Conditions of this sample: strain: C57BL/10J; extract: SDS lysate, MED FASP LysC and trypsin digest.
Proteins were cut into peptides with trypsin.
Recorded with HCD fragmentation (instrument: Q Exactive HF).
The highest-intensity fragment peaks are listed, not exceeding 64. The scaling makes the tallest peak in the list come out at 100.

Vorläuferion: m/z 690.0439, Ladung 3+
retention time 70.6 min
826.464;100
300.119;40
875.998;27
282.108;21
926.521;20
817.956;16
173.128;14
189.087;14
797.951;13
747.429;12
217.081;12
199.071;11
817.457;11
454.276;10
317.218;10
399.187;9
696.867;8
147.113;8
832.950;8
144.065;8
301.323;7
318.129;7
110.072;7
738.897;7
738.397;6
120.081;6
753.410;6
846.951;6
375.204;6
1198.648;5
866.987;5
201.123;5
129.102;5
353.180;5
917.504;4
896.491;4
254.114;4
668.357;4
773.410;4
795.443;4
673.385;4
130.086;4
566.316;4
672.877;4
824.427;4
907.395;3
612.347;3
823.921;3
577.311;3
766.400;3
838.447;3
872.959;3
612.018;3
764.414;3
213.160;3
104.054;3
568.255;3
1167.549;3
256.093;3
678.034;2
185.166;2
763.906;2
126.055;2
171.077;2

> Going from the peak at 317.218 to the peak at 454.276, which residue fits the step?
The distance between the peaks is 137.058, which fits the residue mass of histidine (H), 137.059.

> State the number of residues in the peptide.
19 residues long.

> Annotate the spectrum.
y1 +K 147.113
y3 +GL 317.218
y4 +H 454.276
y7 +NQV 795.443
y8 +T 896.491
y13 2+ 747.429
y14 2+ +T 797.951
y15 2+ +G 826.464
y16 2+ +V 875.998
y17 2+ +T 926.521
b2 +DT 217.081
b3 +T 318.129
y1-H2O 129.102
y1-NH3 130.086
y15-H2O 2+ 817.457
y15-NH3 2+ 817.956
y16-H2O 2+ 866.987
b2-H2O 199.071
b3-H2O 300.119
b4-H2O 399.187
a2 189.087
int TV-CO 173.128
int TV 201.123
Imm-H 110.072

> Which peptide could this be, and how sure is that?
DTTVGTLSQRITNQVHGLK
Conf.: 0.99

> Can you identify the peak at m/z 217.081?
m/z 217.081 is assigned as b2, that is, the first 2 residues (DT), charge 1+.

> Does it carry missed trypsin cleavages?
1, on the C-terminal side of R10.